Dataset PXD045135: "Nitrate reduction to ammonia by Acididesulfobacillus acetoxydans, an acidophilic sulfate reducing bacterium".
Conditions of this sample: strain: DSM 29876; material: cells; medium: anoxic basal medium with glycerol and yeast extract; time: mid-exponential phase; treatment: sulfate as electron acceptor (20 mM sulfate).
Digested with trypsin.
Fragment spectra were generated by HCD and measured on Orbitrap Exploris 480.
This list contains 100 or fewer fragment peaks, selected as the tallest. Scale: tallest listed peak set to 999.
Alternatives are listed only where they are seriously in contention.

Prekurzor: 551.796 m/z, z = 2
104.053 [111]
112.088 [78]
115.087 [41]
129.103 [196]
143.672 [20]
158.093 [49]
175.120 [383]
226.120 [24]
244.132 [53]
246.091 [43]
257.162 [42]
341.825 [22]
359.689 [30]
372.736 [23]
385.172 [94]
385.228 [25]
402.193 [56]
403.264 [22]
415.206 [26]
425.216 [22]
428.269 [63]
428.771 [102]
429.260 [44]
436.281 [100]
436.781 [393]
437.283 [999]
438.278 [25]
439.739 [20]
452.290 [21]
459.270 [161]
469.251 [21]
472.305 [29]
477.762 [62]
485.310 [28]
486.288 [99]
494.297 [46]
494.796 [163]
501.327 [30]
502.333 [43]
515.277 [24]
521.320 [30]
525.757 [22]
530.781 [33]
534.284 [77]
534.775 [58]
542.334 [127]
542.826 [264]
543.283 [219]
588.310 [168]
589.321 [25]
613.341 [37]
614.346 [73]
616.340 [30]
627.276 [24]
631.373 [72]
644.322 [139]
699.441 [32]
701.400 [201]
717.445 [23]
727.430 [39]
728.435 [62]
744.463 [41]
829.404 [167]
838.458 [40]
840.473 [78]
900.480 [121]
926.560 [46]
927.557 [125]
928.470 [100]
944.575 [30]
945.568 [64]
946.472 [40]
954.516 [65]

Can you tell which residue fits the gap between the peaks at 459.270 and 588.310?
gap=129.040; residue=glutamate (E); residue mass=129.043

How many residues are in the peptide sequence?
Residue count: 9.

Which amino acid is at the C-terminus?
The residue is arginine (R).

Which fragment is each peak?
104.053 → imm. M
112.088 → imm. R-NH3
158.093 → y1-NH3
175.120 → y1
246.091 → b2
257.162 → y2-NH3
385.172 → b3-NH3
402.193 → b3
415.206 → b7 2+
459.270 → y4
477.762 → y8-NH3 2+
515.277 → b4
543.283 → prec-NH3 2+
588.310 → y5
644.322 → b5
701.400 → y6
829.404 → b7
840.473 → y7-NH3
900.480 → a8
928.470 → b8
954.516 → y8-NH3

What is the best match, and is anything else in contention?
MNRIEGQVR (high, 99%)

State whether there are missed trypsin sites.
Missed cleavages: 1; C-terminal to R3.

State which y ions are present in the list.
y1, y4, y5 and y6.